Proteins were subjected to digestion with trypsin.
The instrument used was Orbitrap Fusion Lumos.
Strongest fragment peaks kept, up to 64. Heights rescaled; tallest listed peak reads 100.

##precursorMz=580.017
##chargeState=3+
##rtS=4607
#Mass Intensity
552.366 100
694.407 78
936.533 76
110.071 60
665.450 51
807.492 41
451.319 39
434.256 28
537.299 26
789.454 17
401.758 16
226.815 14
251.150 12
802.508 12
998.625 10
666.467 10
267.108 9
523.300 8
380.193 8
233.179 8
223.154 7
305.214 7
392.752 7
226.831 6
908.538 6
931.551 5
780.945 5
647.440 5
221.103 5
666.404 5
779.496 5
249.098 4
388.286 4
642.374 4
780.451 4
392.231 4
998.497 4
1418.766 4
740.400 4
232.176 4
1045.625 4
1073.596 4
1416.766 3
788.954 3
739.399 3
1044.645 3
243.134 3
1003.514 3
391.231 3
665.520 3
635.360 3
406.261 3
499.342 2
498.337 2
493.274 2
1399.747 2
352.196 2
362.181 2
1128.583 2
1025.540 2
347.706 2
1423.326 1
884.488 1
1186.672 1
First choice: [+304.2071]-EFILEHLTK[+304.2071]
Confidence in the match: 99%
Not ruled out: none found
PTMs: a TMTpro tag on the N-terminus and a TMTpro tag on K9
Calculated monoisotopic mass: 1737.0322 Da
Matched intensity: 80%
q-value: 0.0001
Measured neutral mass: 1737.029 Da
Order not shown by the fragments: F2-I3
Labelled peaks: 110.071 = Imm-H | 223.154 = internal-HL-CO | 243.134 = internal-LE | 249.098 = internal-EH-H2O | 251.150 = internal-HL | 267.108 = internal-EH | 305.214 = cleaved tag | 352.196 = internal-HLT | 362.181 = internal-LEH-H2O | 380.193 = internal-LEH | 392.752 = y4-H2O 2+ | 401.758 = y4 2+ | 406.261 = a1 | 434.256 = b1 | 451.319 = y1 | 493.274 = internal-ILEH | 537.299 = b6 2+ | 552.366 = y2 | 635.360 = b8-H2O 2+ | 647.440 = y3-H2O | 665.450 = y3 | 694.407 = b3 | 779.496 = a4 | 802.508 = y4 | 807.492 = b4 | 908.538 = a5 | 931.551 = y5 | 936.533 = b5 | 1073.596 = b6 | 1186.672 = b7